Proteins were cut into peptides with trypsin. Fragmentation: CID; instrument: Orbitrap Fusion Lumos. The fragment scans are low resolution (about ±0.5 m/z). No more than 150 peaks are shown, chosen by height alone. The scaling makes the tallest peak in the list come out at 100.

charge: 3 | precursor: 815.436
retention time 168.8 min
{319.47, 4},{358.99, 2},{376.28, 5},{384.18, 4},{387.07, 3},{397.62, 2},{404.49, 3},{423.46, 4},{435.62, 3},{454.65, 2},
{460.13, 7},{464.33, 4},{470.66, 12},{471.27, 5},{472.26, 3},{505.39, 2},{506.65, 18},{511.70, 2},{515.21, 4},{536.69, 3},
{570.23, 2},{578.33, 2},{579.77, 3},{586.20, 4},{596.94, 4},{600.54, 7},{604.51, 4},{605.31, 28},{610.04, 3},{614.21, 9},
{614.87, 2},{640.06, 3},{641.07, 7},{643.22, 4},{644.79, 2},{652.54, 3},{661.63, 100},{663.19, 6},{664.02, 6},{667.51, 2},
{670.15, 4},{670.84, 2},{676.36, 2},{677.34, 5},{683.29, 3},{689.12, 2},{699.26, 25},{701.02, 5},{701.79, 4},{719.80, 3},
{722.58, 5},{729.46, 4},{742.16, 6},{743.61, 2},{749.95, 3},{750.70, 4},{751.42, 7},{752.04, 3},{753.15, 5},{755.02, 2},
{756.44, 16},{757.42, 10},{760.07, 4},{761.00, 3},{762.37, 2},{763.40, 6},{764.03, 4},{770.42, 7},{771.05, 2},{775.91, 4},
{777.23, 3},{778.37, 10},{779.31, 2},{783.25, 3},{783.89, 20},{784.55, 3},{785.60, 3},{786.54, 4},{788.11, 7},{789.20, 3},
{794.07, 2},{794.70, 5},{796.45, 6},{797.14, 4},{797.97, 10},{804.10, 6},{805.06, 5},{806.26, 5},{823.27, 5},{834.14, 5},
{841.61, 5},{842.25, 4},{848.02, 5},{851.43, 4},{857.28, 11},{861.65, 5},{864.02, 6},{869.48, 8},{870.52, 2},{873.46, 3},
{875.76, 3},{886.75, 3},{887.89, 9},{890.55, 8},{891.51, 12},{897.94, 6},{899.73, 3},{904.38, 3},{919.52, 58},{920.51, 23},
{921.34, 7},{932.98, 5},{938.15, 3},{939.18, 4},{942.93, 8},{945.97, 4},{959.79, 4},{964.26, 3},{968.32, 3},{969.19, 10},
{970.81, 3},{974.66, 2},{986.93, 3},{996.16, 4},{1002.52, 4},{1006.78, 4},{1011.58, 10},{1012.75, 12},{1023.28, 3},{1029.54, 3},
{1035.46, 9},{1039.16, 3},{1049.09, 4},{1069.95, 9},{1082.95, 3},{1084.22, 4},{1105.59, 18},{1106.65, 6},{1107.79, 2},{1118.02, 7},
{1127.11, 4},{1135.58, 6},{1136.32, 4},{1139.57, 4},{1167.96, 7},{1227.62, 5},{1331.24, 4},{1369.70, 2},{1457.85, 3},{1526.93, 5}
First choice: (tmt)-GEAIGVIAAQSIGEPGTQLTM(ox)R
Est. probability: 0.85
Mods: a TMT 6/10/11-plex tag on the N-terminus and oxidation on M21; Elemental formula: C101[13C]4H179N28[15N]O35S; Calculated mass: 2443.2944 Da; Explained intensity: 33%; Bonds covered: 7 of 21; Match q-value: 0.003; Precursor neutral mass: 2443.286 Da; Residues the ladder does not order: G1-V6, A8-Q10, P15-R22
Identified fragments:
919.52 → y8
1105.59 → y10
756.44 → b6
869.48 → b7
1139.57 → b10
614.21 → b11^2
699.26 → b13^2
661.63 → b12-18^2
605.31 → b11-18^2 or b11-17^2
1011.58 → b9 or b19^2
757.42 → b6+i
870.52 → b7+i
920.51 → y8+i
1106.65 → y10+i